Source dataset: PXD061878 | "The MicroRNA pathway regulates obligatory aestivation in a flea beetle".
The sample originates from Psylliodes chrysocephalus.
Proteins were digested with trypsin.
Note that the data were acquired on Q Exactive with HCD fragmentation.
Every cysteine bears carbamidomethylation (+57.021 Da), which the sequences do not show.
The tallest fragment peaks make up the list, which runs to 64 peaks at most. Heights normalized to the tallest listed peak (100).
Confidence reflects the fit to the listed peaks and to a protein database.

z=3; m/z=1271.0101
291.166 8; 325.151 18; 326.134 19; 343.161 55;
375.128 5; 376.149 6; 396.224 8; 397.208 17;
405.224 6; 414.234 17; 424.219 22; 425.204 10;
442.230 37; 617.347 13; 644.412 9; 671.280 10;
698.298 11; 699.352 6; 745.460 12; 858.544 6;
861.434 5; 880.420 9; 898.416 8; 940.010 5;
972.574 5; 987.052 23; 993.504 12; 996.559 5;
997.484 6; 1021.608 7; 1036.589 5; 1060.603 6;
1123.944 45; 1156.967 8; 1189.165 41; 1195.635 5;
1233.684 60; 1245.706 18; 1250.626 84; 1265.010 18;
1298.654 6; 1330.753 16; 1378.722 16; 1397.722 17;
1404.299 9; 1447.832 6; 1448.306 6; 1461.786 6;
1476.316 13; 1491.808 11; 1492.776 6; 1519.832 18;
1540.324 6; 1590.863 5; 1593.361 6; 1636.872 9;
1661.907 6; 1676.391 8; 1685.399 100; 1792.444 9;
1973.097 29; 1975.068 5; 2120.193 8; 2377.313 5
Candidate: QVDVPSFSGSFGILPAHVPTLAVLKPGVVTVYEDSGK (prob. 99%)
Mods: none; Theoretical neutral mass: 3810.0244 Da; Explained intensity: 69%; Cleavages seen: 22 of 36; Protein: ATP synthase F(1) complex subunit delta, mitochondrial (PSYICH_LOCUS3320, A0A9P0CQA7); Organism: Psylliodes chrysocephalus; Measured neutral mass: 3810.008 Da; Residues whose order the peaks leave open: Q1-V2, G9-S10, G12-I13, P15-H17, P19-L21, P26-V28, T30-V31, Y32-D34, S35-K37
Assigned peaks: 291.166 y3; 698.298 y6; 898.416 y8; 997.484 y9; 1250.626 y12; 1378.722 y13; 1491.808 y14; 1590.863 y15; 1661.907 y16; 1973.097 y19; 987.052 y19 2+; 1036.589 y20 2+; 2377.313 y23; 1189.165 y23 2+; 1245.706 y24 2+; 1330.753 y26 2+; 1404.299 y27 2+; 1476.316 y29 2+; 1519.832 y30 2+; 1593.361 y31 2+; 1636.872 y32 2+; 1685.399 y33 2+; 1156.967 y34 3+; 1792.444 y35 2+; 343.161 b3; 442.230 b4; 1676.391 y33-H2O 2+; 325.151 b3-H2O; 326.134 b3-NH3; 424.219 b4-H2O; 425.204 b4-NH3; 861.434 b17-H2O 2+; 1448.306 b29-H2O 2+; 414.234 a4; 1265.010 parent-H2O 3+; 405.224 internal PAHV